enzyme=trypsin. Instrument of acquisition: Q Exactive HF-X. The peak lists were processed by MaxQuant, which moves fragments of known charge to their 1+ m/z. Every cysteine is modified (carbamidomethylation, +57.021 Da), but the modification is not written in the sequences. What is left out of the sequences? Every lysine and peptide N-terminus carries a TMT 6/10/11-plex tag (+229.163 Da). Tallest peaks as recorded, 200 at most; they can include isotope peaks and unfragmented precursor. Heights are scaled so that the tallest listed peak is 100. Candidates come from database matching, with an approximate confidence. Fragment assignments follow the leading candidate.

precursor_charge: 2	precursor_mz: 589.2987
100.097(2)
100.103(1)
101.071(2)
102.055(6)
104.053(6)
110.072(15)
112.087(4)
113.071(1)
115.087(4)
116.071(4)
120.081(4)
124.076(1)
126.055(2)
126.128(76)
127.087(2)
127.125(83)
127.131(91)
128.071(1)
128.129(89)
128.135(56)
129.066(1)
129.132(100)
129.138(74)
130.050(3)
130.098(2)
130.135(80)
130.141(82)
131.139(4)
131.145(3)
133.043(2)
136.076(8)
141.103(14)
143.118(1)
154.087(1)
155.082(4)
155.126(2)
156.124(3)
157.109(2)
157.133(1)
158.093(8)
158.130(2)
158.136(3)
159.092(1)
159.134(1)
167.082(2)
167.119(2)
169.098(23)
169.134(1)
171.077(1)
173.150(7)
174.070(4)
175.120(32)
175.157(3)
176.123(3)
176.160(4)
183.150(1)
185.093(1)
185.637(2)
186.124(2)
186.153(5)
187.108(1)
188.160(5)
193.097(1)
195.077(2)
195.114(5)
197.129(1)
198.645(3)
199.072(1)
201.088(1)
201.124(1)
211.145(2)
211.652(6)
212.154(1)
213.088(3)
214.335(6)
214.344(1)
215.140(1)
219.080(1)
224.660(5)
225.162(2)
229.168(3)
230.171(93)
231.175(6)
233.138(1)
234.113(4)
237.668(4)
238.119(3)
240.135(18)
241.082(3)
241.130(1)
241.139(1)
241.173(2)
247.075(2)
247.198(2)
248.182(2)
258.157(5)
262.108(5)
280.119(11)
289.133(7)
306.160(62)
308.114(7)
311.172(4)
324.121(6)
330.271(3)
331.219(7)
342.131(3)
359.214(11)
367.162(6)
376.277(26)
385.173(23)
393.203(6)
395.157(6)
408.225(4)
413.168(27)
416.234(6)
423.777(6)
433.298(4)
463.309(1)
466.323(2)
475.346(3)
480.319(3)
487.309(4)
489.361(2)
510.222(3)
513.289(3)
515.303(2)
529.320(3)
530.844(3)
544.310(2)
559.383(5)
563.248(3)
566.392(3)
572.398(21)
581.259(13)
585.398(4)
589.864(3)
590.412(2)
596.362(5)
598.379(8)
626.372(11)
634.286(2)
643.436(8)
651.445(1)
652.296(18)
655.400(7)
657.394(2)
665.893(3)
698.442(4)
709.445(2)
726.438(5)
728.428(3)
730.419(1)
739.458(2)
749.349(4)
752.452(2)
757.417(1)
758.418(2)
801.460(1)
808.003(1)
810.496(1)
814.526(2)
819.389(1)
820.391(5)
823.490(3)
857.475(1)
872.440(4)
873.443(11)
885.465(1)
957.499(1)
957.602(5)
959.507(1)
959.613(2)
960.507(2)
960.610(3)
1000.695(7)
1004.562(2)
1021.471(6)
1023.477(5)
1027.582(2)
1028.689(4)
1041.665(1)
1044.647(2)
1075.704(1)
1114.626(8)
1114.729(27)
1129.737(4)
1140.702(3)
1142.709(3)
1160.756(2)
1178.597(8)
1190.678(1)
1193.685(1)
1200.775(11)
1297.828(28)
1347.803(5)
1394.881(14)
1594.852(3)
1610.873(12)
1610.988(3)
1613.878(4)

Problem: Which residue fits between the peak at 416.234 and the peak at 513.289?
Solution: The step is 97.055; proline (P) has residue mass 97.053 and matches it.

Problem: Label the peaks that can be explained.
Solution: y1 175.120 | y2 306.160 | y7 819.389 | b1 359.214 | b2 416.234 | b3 513.289 | b4 626.372 | b5 757.417 | b6 872.440 | y1-H2O 157.109 | y1-NH3 158.093 | y2-NH3 289.133 | a1 331.219 | a4 598.379 | imm. E 102.055 | imm. M 104.053 | imm. R-NH3 112.087 | tag ion 230.171 | reporter ion 126.128 | reporter ion 127.125 | reporter ion 127.131 | reporter ion 128.129 | reporter ion 128.135 | reporter ion 129.132 | reporter ion 129.138 | reporter ion 130.135 | reporter ion 130.141 | reporter ion 131.139 | reporter ion 131.145 | y1 isotope 176.123 | tag ion isotope 231.175

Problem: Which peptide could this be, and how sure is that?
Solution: EGPLMDMR (95%)

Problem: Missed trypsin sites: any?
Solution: There are none.

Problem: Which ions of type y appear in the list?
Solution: y1, y2 and y7.

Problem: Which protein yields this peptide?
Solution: WD repeat-containing protein 55 (WDR55, Q9H6Y2), residues 158 to 165.

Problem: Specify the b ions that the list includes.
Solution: b1, b2, b3, b4, b5 and b6.